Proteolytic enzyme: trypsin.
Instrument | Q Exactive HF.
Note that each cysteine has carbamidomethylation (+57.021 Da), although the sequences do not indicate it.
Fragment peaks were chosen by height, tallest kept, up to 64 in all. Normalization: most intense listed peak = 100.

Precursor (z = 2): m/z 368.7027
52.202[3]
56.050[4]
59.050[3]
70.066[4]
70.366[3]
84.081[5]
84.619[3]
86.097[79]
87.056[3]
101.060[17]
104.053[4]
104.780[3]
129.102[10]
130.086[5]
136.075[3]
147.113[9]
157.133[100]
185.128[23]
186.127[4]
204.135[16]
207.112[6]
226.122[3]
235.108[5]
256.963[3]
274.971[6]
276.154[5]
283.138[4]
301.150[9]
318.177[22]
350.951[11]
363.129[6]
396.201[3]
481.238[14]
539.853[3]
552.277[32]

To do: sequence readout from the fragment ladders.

A neutral mass of 735.391 Da follows from the precursor at m/z 368.7027 with charge 2+.

y ladder from the C-terminus, baseline water + proton = 19.018:
y1 147.113: +128.095 = K
y2 204.135: +57.022 = G
y3 318.177: +114.042 = N
y4 481.238: +163.061 = Y
y5 552.277: +71.039 = A
MH+ exceeds the last y ion by 184.12, corresponding to a gap, perhaps A + L/I

Putting the steps together: [184.12]AYNGK. This is not a full sequence.

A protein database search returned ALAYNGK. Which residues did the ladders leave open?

AL accounts for the 184.12 gap (calc. 184.121).
Whole peptide: calculated 735.392 Da, measured 735.391.

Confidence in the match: firm
Fragment matches: 147.113 y1; 204.135 y2; 318.177 y3; 481.238 y4; 552.277 y5; 185.128 b2; 129.102 y1-H2O; 130.086 y1-NH3; 301.150 y3-NH3; 157.133 a2; 207.112 AY-CO internal; 235.108 AY internal; 84.081 K-NH3 immonium; 86.097 L/I immonium; 87.056 N immonium; 136.075 Y immonium